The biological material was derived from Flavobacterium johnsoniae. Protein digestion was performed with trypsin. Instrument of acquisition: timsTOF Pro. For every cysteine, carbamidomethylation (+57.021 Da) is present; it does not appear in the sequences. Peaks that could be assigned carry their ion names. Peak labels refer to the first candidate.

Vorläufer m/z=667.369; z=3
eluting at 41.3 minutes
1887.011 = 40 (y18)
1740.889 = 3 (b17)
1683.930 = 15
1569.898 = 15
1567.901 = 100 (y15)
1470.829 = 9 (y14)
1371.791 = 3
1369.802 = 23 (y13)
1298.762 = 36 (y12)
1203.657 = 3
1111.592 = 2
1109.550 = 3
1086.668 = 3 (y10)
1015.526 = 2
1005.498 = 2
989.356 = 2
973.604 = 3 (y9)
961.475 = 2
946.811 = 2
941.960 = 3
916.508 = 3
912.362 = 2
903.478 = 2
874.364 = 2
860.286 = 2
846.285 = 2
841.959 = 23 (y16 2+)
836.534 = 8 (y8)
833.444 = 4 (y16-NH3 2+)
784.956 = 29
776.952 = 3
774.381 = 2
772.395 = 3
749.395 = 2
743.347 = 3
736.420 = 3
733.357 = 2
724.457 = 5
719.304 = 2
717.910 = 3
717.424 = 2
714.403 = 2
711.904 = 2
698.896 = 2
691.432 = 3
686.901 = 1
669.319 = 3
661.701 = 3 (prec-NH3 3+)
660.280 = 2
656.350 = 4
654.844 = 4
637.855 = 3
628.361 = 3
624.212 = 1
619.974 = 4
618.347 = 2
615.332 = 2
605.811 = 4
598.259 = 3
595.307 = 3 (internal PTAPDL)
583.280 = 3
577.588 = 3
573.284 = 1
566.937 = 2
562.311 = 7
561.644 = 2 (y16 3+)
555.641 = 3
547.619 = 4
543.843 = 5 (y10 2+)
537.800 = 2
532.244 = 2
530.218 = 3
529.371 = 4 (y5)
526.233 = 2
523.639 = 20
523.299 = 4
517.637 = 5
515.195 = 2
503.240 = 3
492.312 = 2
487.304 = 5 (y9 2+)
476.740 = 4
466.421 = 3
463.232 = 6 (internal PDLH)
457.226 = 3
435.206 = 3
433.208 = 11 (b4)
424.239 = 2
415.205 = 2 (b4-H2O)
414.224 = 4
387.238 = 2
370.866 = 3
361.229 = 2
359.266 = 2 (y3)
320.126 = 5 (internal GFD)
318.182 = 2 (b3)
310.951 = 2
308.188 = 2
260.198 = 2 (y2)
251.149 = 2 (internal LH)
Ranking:
1) LGFDPTAPDLHLGHAVVLK	confident, 99%
Formula: C93H146N24O25
Calculated mass: 1999.0891 Da
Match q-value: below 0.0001
Protein match: Tyrosine--tRNA ligase (SAMN05444388_104199, A0A1M5MKE5)
Position in protein: 38-56
Organism: Flavobacterium johnsoniae
Measured neutral mass: 1999.085 Da